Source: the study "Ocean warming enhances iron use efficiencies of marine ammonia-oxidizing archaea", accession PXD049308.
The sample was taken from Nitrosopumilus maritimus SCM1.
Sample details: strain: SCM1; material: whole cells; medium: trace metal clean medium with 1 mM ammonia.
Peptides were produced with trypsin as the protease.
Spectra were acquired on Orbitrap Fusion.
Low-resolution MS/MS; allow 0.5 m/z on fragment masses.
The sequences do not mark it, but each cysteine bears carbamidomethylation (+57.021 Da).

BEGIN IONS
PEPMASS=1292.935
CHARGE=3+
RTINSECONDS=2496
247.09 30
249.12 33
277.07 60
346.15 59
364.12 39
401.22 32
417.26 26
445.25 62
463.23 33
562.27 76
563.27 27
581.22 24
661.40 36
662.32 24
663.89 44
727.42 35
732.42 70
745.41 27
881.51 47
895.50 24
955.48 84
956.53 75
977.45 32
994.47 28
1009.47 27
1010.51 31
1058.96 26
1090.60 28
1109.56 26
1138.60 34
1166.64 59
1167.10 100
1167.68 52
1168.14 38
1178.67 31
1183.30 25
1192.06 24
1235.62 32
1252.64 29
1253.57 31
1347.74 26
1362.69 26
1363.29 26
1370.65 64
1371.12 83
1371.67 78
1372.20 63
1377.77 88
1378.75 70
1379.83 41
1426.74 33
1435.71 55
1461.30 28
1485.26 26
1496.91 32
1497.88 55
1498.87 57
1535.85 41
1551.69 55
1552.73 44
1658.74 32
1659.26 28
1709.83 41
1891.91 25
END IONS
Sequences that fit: {"FESVVDMTVEPSSPHIDDGALVGIENENYAVNEDGK": "probable, 90%"}
Modifications: none | Calculated monoisotopic mass: 3875.7684 Da | Intensity explained: 32% | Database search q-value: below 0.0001 | Protein match: Uncharacterized protein (Nmar_0457, A9A167) | Organism: Nitrosopumilus maritimus | Measured neutral mass: 3875.783 Da
Labelled peaks:
a2: 249.12
b2: 277.07
b3-H2O: 346.15
b3: 364.12
b4-H2O: 445.25
b4: 463.23
y5 or b5: 562.27
y6: 661.40
y7: 732.42
y8: 895.50
y9: 1009.47
y10: 1138.60
b23-H2O^2: 1183.30
b23^2: 1192.06
y11: 1252.64
y26^2: 1371.12
y14: 1551.69
y14 13C: 1552.73
y31^2 or b31^2: 1658.74
y18: 1891.91